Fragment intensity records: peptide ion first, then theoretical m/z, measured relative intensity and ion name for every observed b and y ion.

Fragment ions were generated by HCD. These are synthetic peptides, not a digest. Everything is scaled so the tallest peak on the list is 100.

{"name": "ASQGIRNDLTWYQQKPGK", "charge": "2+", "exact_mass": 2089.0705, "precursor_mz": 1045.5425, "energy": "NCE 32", "mz": [147.1128, 204.1343, 301.1870, 429.2820, 557.3406, 613.3416, 621.8149, 685.3992, 831.4052, 842.4115, 848.4625, 895.4526, 943.9790, 955.4955, 1056.5432, 1242.6226, 1248.6736, 1405.6859, 1533.7445, 1661.8031, 1789.8979], "I": [11, 14, 100, 29, 4, 7, 7, 7, 7, 36, 7, 4, 21, 14, 39, 46, 7, 39, 43, 32, 46], "ion": ["y1", "y2", "y3", "y4", "y5", "b6", "b11++", "y6", "b14++", "b8", "y7", "b15++", "b16++", "b9", "b10", "b11", "y10", "b12", "b13", "b14", "b15"]}

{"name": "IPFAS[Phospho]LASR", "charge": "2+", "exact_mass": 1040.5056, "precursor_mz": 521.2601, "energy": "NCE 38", "mz": [175.1190, 211.1441, 262.1510, 333.1881, 358.2125, 429.2496, 446.2722, 464.7180, 613.2705, 684.3076, 928.4288], "I": [100, 36, 21, 35, 4, 5, 33, 69, 11, 10, 6], "ion": ["y1", "b2", "y2", "y3", "b3", "b4", "y4", "y8++", "y5", "y6", "y8"]}

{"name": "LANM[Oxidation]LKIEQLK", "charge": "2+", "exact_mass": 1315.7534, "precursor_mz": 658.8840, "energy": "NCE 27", "mz": [147.1128, 185.1284, 260.1969, 388.2554, 517.2980, 566.8234, 602.3419, 630.3821, 687.3858, 800.4698, 929.5125, 1057.5710, 1132.6394, 1170.6552], "I": [49, 24, 27, 19, 45, 91, 66, 100, 22, 19, 14, 17, 34, 13], "ion": ["y1", "b2", "y2", "y3", "y4", "y9++", "y10++", "y5", "b6", "b7", "b8", "b9", "y9", "b10"]}

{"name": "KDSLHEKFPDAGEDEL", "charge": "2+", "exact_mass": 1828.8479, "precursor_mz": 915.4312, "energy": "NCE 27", "mz": [132.1019, 244.1292, 261.1445, 376.1714, 444.2453, 562.2355, 581.3042, 599.2986, 633.2726, 634.8171, 663.3279, 710.3468, 727.8492, 785.3626, 793.8703, 838.4418, 845.3523, 849.8839, 851.3837, 985.5101, 992.4207, 1120.5157, 1197.5898, 1249.5583, 1268.6270, 1386.6172, 1454.6910, 1569.7180], "I": [3, 12, 4, 4, 9, 4, 27, 8, 18, 13, 6, 27, 43, 100, 14, 32, 71, 99, 12, 61, 31, 18, 24, 11, 15, 14, 5, 5], "ion": ["y1", "b2", "y2", "y3", "b4", "y5", "b5", "b10++", "y6", "b11++", "b12++", "b6", "b13++", "b14++", "y14++", "b7", "y8", "b15++", "y15++", "b8", "y9", "y10", "b10", "y11", "b11", "y12", "b13", "b14"]}

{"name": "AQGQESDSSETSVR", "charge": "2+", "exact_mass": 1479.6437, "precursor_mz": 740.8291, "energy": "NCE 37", "mz": [175.1190, 200.1030, 257.1244, 274.1874, 361.2194, 385.1830, 462.2671, 514.2256, 591.3097, 678.3417, 765.3737, 880.4007, 967.4327, 1096.4753, 1224.5338, 1281.5553], "I": [31, 78, 21, 9, 17, 5, 37, 3, 17, 28, 92, 42, 100, 74, 10, 89], "ion": ["y1", "b2", "b3", "y2", "y3", "b4", "y4", "b5", "y5", "y6", "y7", "y8", "y9", "y10", "y11", "y12"]}

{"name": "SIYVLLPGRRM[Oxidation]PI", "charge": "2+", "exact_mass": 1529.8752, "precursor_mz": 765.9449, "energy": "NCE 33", "mz": [132.1019, 201.1234, 229.1547, 364.1867, 421.7369, 463.2551, 478.2789, 576.3392, 578.3535, 584.3552, 651.8712, 665.8868, 689.4232, 745.4138, 842.4665, 955.5506, 999.5986, 1068.6346], "I": [1, 35, 21, 100, 6, 81, 9, 31, 48, 4, 22, 4, 5, 3, 9, 4, 4, 4], "ion": ["y1", "b2", "y2", "b3", "y7++", "b4", "y8++", "b5", "b10++", "y10++", "b11++", "y11++", "b6", "y6", "y7", "y8", "b9", "y9"]}